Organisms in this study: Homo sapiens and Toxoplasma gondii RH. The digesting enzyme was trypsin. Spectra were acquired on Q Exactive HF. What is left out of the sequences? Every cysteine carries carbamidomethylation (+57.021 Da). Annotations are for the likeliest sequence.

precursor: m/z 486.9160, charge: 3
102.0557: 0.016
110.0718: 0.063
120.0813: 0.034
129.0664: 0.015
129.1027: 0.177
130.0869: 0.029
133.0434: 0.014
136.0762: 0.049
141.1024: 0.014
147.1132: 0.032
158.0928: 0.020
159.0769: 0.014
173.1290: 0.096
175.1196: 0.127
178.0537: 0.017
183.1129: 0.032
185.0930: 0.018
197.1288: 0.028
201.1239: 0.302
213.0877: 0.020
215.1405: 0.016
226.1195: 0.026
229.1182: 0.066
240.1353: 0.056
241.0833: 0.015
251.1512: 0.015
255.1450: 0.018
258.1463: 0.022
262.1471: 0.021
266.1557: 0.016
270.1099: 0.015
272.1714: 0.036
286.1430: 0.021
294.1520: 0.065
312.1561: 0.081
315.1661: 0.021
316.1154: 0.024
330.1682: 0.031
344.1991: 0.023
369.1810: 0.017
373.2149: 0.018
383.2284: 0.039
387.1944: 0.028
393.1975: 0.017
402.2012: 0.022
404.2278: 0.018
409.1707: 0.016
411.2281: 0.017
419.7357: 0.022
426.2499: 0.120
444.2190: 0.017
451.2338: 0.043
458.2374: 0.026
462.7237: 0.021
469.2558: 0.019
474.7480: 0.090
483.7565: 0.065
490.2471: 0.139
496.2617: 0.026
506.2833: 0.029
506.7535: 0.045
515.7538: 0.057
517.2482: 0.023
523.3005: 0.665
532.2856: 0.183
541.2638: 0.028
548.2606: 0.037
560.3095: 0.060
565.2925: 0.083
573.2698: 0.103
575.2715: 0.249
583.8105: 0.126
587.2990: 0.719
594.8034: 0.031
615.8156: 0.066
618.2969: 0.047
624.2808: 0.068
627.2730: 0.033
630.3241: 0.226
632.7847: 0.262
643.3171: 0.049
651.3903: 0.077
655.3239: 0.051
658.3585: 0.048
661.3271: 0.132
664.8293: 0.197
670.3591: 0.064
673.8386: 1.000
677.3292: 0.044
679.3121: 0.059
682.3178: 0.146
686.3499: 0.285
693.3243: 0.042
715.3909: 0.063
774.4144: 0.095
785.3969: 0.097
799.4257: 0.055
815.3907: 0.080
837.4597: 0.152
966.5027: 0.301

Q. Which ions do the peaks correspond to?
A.
m/z 175.1196: y1
m/z 393.1975: y3
m/z 490.2471: y4
m/z 587.2990: y5
m/z 294.1520: y5^2+
m/z 715.3909: y6
m/z 451.2338: y8^2+
m/z 515.7538: y9^2+
m/z 565.2925: y10^2+
m/z 615.8156: y11^2+
m/z 229.1182: b2
m/z 330.1682: b3
m/z 158.0928: y1-17
m/z 426.2499: y4-64
m/z 523.3005: y5-64
m/z 837.4597: y8-64
m/z 966.5027: y9-64
m/z 483.7565: y9-64^2+
m/z 506.7535: y9-18^2+
m/z 583.8105: y11-64^2+
m/z 312.1561: b3-18
m/z 411.2281: b4-18
m/z 201.1239: a2
m/z 286.1430: internal-VEG
m/z 315.1661: internal-GEK
m/z 316.1154: internal-EGE
m/z 102.0557: E immonium

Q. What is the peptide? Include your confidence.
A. DLTVEGEKPPAM(ox)R
Match confidence: 99%
Competing matches: n/a